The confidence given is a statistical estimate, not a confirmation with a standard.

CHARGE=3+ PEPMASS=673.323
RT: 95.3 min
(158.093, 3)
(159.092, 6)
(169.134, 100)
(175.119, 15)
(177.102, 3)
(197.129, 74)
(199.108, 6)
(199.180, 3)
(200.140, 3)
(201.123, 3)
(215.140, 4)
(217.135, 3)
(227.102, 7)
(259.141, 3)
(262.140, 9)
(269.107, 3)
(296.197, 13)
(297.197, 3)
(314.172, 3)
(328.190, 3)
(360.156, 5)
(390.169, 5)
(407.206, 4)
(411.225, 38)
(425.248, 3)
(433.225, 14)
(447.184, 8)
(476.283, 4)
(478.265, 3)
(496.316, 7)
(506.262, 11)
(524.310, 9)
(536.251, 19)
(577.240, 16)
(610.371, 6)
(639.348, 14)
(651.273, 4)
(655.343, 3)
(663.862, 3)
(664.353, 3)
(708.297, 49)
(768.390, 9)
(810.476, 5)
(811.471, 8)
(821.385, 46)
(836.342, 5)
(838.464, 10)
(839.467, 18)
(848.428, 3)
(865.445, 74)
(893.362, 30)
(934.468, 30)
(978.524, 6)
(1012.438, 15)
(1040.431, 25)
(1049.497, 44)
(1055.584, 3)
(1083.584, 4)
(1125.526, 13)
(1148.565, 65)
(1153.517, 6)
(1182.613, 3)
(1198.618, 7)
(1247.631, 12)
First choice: RSSMDMQGFIPEYLSTR 99%
Cleavages seen: 9 of 16
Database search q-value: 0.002
Neutral mass: 2016.947 Da
Order not fixed by the main ion series: R1-D5, M6-Q7, L14-T16
What each peak is:
(158.093, 3) <y1-NH3>
(159.092, 6) <?>
(169.134, 100) <?>
(175.119, 15) <y1>
(177.102, 3) <?>
(197.129, 74) <?>
(199.108, 6) <?>
(199.180, 3) <?>
(200.140, 3) <?>
(201.123, 3) <?>
(215.140, 4) <?>
(217.135, 3) <?>
(227.102, 7) <?>
(259.141, 3) <y2-NH3>
(262.140, 9) <?>
(269.107, 3) <?>
(296.197, 13) <?>
(297.197, 3) <?>
(314.172, 3) <?>
(328.190, 3) <?>
(360.156, 5) <?>
(390.169, 5) <int(PEY)>
(407.206, 4) <?>
(411.225, 38) <?>
(425.248, 3) <?>
(433.225, 14) <y7(2+)>
(447.184, 8) <b8(2+)>
(476.283, 4) <y4>
(478.265, 3) <?>
(496.316, 7) <?>
(506.262, 11) <?>
(524.310, 9) <?>
(536.251, 19) <?>
(577.240, 16) <b5>
(610.371, 6) <?>
(639.348, 14) <y5>
(651.273, 4) <?>
(655.343, 3) <?>
(663.862, 3) <?>
(664.353, 3) <?>
(708.297, 49) <?>
(768.390, 9) <y6>
(810.476, 5) <?>
(811.471, 8) <?>
(821.385, 46) <?>
(836.342, 5) <b7>
(838.464, 10) <?>
(839.467, 18) <?>
(848.428, 3) <?>
(865.445, 74) <y7>
(893.362, 30) <b8>
(934.468, 30) <?>
(978.524, 6) <y8>
(1012.438, 15) <a9>
(1040.431, 25) <b9>
(1049.497, 44) <?>
(1055.584, 3) <?>
(1083.584, 4) <?>
(1125.526, 13) <a10>
(1148.565, 65) <?>
(1153.517, 6) <b10>
(1182.613, 3) <y10>
(1198.618, 7) <?>
(1247.631, 12) <?>

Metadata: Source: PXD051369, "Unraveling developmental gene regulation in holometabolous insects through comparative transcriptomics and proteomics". The sample derives from Bombyx mori. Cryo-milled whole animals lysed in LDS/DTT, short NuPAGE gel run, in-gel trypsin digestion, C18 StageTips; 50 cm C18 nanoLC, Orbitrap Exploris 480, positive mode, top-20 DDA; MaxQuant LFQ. Experimental condition: material: whole animal; time: pupa, day 3 post-pupation; stage: pupa. Enzymatic digestion was performed using trypsin. Data were collected with HCD fragmentation on Orbitrap Exploris 480.